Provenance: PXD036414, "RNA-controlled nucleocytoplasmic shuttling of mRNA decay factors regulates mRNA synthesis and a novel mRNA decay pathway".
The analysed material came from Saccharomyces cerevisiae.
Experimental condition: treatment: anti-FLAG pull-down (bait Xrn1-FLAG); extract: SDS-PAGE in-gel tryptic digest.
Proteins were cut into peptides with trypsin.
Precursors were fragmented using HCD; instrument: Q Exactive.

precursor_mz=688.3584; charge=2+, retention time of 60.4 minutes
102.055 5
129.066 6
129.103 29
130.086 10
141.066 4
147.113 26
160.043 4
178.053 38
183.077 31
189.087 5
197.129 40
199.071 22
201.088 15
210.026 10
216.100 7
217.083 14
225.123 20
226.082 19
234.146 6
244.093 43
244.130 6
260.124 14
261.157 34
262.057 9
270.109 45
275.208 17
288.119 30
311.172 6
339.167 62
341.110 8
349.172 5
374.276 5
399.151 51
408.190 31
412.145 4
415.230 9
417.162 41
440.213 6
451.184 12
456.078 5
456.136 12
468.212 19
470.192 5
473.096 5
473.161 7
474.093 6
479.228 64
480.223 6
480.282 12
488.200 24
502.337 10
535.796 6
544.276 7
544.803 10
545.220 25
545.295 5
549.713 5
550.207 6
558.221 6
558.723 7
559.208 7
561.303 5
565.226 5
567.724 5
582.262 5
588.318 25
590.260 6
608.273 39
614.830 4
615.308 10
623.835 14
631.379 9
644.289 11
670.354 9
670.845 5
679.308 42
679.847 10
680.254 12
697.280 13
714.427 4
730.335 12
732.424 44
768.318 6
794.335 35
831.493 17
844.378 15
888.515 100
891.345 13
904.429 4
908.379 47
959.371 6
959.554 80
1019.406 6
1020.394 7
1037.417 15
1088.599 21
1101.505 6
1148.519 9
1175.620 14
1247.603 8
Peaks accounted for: 147.113 y1 | 275.208 y2 | 374.276 y3 | 502.337 y4 | 631.379 y5 | 732.424 y6 | 831.493 y7 | 888.515 y8 | 959.554 y9 | 480.282 y9++ | 1088.599 y10 | 544.803 y10++ | 1175.620 y11 | 588.318 y11++ | 623.835 y12++ | 201.088 b2 | 288.119 b3 | 417.162 b4 | 488.200 b5 | 545.220 b6 | 644.289 b7 | 1101.505 b11 | 615.308 b12++ | 129.103 y1-H2O | 130.086 y1-NH3 | 535.796 y10-H2O++ | 614.830 y12-H2O++ | 183.077 b2-H2O | 270.109 b3-H2O | 399.151 b4-H2O | 470.192 b5-H2O | 102.055 a1 | 260.124 a3 | 679.847 p-NH3++ | 129.066 internal-AG | 189.087 internal-SE-CO | 199.071 internal-SE-H2O | 217.083 internal-SE
Best match: (+42.01)-SASEAGVTEQVKK
Estimated confidence: 0.99
Modifications: acetylation on the N-terminus
Formula: C57H98N16O23
Theoretical neutral mass: 1374.6991 Da
Error: +2.3 ppm
Share of listed intensity explained: 48%
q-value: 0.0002
Source protein: Threonine--tRNA ligase, cytoplasmic (THS1, P04801)
Residues: 2-14
Organism: Saccharomyces cerevisiae
Measured neutral mass: 1374.702 Da